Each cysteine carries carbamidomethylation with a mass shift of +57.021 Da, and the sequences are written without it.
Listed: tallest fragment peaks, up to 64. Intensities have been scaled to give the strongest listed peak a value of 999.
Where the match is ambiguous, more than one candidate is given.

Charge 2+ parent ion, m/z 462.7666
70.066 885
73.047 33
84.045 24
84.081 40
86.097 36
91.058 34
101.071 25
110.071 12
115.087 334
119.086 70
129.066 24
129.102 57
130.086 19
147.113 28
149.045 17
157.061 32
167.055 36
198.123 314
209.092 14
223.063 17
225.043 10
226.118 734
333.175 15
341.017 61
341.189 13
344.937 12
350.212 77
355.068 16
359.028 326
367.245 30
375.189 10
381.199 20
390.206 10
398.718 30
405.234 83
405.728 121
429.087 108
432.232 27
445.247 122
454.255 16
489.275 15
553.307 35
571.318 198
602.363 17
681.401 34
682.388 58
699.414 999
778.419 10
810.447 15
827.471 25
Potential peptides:
#1 PQPIRGEK, probability 99%
Calculated mass: 923.5189 Da
Precursor error: -0.2 ppm
Protein: Oxalate decarboxylase (BATR1942_14555, A0ABN3ZFJ5)
Position in protein: 8-15
Cleavage: one end was not made by the enzyme
Order not fixed by the main ion series: G6-E7
What each peak is:
- 70.07: P immonium
- 84.05: E-H2O immonium
- 84.08: K-NH3 immonium
- 86.10: L/I immonium
- 101.07: Q immonium
- 129.10: y1-H2O
- 130.09: y1-NH3
- 147.11: y1
- 198.12: a2
- 209.09: b2-NH3
- 226.12: b2
- 333.18: y3
- 350.21: y6^2+
- 367.25: int. PIR
- 381.20: b7-NH3^2+
- 405.23: y7-H2O^2+
- 405.73: y7-NH3^2+
- 454.26: precursor-NH3^2+
- 489.28: y4
- 553.31: int. PIRGE
- 602.36: y5
- 681.40: y6-H2O
- 682.39: y6-NH3
- 699.41: y6
- 778.42: b7
- 810.45: y7-NH3
- 827.47: y7

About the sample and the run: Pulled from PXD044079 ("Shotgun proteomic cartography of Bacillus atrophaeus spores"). The origin of the sample is Bacillus atrophaeus ATCC 9372. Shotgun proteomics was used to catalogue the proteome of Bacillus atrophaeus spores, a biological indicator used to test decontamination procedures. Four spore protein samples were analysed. The proteins underwent trypsin digestion. Instrument used: Q Exactive HF.